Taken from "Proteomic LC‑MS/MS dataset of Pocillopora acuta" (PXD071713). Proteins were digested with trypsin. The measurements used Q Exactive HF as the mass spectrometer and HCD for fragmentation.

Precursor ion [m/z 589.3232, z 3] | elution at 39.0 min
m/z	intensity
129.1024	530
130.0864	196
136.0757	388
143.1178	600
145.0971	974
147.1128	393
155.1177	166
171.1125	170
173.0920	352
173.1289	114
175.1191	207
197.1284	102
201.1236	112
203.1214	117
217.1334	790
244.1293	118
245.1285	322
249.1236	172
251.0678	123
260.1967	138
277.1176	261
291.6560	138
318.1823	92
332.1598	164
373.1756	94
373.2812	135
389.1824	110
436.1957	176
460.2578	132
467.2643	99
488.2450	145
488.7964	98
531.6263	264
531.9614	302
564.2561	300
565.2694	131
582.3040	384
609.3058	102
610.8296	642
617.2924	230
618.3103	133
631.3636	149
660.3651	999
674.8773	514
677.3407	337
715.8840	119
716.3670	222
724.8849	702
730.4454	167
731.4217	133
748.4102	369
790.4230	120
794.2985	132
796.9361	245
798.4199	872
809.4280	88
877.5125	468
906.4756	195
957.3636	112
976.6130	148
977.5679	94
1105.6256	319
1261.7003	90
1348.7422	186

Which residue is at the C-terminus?
Arginine, symbol R.

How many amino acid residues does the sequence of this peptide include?
16 residues in total.

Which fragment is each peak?
y12++ 660.3651
y14++ 798.4199
y13++ 724.8849
y11++ 610.8296
a2+ 143.1178
Y immonium 136.0757
y4+ 582.3040
y13-NH3++ 716.3670
y1+ 175.1191
y8+ 906.4756
b2+ 171.1125
y4++ 291.6560
y13-H2O++ 715.8840
b3+ 318.1823
y7+ 809.4280

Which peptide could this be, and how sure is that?
GIFEVGRTPGGLPFYR
Confidence in the match: 90%
Could also be: none in contention
Looks chimeric with: TAPFSGVEVFNKDLLK [z=3] - y1+ 147.1128, b2+ 173.0920, y2+ 260.1967, y3+ 373.2812, y6+ 730.4454, y7+ 877.5125, y9+ 1105.6256, y12+ 1348.7422